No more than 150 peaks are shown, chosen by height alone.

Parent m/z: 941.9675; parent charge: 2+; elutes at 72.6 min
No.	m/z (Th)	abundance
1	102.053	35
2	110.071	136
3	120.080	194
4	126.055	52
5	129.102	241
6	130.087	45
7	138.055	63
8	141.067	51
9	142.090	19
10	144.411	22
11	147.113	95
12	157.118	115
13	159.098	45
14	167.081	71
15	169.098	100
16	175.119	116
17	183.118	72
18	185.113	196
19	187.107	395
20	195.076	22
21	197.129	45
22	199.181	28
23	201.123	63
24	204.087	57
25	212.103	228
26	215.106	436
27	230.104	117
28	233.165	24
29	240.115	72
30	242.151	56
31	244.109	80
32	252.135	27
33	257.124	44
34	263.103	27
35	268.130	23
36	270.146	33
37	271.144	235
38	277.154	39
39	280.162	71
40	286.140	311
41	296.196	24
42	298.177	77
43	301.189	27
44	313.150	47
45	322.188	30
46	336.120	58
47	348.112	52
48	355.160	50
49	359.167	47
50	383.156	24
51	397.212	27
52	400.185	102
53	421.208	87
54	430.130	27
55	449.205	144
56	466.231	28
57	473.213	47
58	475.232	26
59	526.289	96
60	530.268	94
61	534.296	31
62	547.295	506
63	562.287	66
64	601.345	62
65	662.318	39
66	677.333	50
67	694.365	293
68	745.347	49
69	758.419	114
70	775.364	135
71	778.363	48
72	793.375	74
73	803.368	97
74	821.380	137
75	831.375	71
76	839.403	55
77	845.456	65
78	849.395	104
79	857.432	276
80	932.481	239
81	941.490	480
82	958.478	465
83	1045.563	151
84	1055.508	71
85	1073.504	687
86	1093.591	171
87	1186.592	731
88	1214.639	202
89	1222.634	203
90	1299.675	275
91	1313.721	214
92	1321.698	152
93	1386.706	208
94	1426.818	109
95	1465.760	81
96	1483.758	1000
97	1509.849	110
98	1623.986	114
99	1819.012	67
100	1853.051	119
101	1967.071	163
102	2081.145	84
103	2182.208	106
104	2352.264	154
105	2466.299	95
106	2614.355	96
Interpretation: DVANPSLLDTYFPQFR
How sure: 99%
Next best: none in contention
PTMs: none | Molecular formula: C87H127N21O26 | Theoretical neutral mass: 1881.9261 Da | Matched intensity: 48% | Cleavages seen: 13 of 15 | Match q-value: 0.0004 | Observed mass: 1881.920 Da | Order not shown by the fragments: D1-V2, P13-Q14
Labelled peaks: y1 175.119; y2 322.188; y4 547.295; y5 694.365; y6 857.432; y7 958.478; y8 1073.504; y9 1186.592; y10 1299.675; y11 1386.706; y12 1483.758; b2 215.106; b3 286.140; b4 400.185; y4-17 530.268; y5-17 677.333; y12-18 1465.760; b3-18 268.130; b4-17 383.156; a2 187.107; internal-SL 201.123; internal-NP 212.103; internal-PSL 298.177; internal-PSLLD 526.289; imm F 120.080

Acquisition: The digesting enzyme was trypsin.